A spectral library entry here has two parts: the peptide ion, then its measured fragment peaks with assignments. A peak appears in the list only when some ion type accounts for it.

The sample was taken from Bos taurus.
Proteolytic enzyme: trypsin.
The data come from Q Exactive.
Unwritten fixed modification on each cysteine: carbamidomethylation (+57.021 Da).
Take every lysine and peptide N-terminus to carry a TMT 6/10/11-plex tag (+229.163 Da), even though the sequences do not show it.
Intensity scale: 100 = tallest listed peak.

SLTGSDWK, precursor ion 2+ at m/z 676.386
159.092	4	imm W
230.171	100	tag ion
289.208	7	a1
317.203	16	b1
376.277	30	y1
402.294	5	a2
430.289	8	b2
531.337	4	b3
562.356	23	y2
667.384	4	p-H2O++
764.419	2	y4
790.416	19	b6
821.440	5	y5
922.483	6	y6
1035.580	3	y7
Chance of being right: 99%

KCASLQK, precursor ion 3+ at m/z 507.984
101.071	6	imm Q
133.043	5	imm C(cam)
230.170	100	tag ion
294.217	8	b1++
374.231	11	b2++
376.275	26	y1
409.752	13	b3++
453.267	22	b4++
487.308	8	y2-NH3
501.980	4	p-H2O+++
502.315	5	p-H2O+++ isotope
504.333	18	y2
509.809	9	b5++
573.838	11	b6++
587.428	4	b1
617.424	7	y3
704.451	12	y4
775.490	6	y5
905.524	6	b4
935.516	8	y6
Chance of being right: 99%

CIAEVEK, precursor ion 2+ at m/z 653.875
133.043	5	imm C(cam)
230.171	100	tag ion
362.207	12	a1
376.276	30	y1
390.201	26	b1
475.290	6	a2
503.285	11	b2
505.320	13	y2
574.324	9	b3
604.388	9	y3
675.369	3	a4
703.366	17	b4
733.430	6	y4
802.434	7	b5
804.468	11	y5
917.552	6	y6
931.473	5	b6
Chance of being right: 99%